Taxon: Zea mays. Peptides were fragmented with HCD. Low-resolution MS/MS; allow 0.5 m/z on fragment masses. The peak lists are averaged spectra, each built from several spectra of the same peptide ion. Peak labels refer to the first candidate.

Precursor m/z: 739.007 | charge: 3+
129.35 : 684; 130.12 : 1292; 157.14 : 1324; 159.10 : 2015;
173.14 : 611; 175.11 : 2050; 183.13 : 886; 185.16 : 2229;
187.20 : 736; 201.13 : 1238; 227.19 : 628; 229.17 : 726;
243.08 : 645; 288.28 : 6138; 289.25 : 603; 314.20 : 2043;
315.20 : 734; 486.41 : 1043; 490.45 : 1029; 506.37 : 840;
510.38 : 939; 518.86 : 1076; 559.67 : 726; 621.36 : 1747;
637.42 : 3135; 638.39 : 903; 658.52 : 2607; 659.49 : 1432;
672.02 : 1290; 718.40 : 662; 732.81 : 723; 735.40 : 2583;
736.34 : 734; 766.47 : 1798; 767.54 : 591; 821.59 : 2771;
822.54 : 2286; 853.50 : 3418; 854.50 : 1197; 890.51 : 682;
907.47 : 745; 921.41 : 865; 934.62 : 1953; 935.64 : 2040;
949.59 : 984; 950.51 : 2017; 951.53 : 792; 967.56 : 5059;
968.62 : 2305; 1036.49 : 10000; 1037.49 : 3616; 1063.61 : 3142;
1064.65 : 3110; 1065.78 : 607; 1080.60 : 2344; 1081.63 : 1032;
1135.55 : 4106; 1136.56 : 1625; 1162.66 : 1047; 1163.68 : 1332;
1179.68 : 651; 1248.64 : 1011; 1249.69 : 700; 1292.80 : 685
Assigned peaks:
175.11 → y1
288.28 → y2
490.45 → y4
637.42 → y5
766.47 → y6
853.50 → y7
967.56 → y8
1080.60 → y9
1179.68 → y10
506.37 → b4
621.36 → b5
735.40 → b6
921.41 → b7
1036.49 → b8
518.86 → b8 2+
1135.55 → b9
1248.64 → b10
157.14 → y1-H2O
949.59 → y8-H2O
950.51 → y8-NH3
1063.61 → y9-NH3
1162.66 → y10-NH3
227.19 → b2-NH3
718.40 → b6-NH3
159.10 → immonium W
638.39 → y5 iso1
736.34 → b6 iso1
767.54 → y6 iso1
854.50 → y7 iso1
951.53 → y8-NH3 iso1
968.62 → y8 iso1
1037.49 → b8 iso1
1081.63 → y9 iso1
1136.56 → b9 iso1
1249.69 → b10 iso1
Peptide matches:
1. SRFDDNWDVLNSEFSDLR, probability 99%
Mods: none
Chemical formula: C96H139N27O34
Theoretical neutral mass: 2213.9978 Da
Matched intensity: 66%
Bond coverage: 13 of 17
Order not shown by the fragments: S1-D4, S15-D16